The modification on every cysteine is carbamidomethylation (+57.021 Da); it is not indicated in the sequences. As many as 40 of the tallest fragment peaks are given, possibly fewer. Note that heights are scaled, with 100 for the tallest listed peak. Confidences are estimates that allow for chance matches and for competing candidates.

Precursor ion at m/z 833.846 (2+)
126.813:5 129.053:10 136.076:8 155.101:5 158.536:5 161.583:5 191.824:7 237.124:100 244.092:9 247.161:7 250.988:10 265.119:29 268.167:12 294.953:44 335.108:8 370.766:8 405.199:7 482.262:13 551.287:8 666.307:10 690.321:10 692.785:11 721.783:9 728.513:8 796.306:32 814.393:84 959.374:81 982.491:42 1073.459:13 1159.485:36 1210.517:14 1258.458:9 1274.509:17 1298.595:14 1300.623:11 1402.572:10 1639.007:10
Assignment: TYQDSIYDEM[Oxidation]EEK
Certainty: very high
Modifications: oxidation on M10 | Formula: C70H103N15O30S | Calculated monoisotopic mass: 1665.6716 Da | Measured neutral mass: 1665.677 Da
Annotated peaks: Imm-Y (136.08), a2 (237.12), int. QD (244.09), b2 (265.12), y3 (405.20), y11-H2O++ (692.79), y6 (796.31), y7 (959.37), y9 (1159.49), y10-CH4SO (1210.52), y10 (1274.51), y11 (1402.57)

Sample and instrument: The specimen is from Homo sapiens. The sample was digested using trypsin. Fragmentation mode: HCD.